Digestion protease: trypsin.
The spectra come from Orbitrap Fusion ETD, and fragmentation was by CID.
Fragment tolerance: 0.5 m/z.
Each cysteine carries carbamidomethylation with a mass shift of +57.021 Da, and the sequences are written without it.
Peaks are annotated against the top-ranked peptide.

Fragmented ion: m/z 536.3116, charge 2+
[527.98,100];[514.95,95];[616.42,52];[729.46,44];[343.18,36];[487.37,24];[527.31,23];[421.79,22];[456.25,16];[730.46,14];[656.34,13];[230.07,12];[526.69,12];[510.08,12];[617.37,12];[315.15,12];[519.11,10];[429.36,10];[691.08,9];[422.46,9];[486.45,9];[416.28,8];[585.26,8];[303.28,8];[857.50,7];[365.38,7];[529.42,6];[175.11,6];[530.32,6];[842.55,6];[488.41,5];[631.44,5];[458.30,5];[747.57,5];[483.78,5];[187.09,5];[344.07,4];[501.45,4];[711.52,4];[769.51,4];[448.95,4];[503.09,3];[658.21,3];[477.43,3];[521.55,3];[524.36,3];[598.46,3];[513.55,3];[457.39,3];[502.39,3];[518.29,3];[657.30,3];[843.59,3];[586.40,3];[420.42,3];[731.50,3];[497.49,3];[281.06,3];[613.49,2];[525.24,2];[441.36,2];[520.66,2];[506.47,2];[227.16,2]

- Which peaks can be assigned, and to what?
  {"175.11": "y1", "303.28": "y2", "416.28": "y3", "487.37": "y4", "616.42": "y5", "729.46": "y6", "857.50": "y7", "429.36": "y7^2", "343.18": "b3", "456.25": "b4", "585.26": "b5", "656.34": "b6", "769.51": "b7", "187.09": "a2", "315.15": "a3", "527.31": "p-H2O^2", "457.39": "b4+i", "488.41": "y4+i", "586.40": "b5+i", "617.37": "y5+i", "657.30": "b6+i", "730.46": "y6+i"}

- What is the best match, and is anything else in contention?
  DVKIEALQR - 99%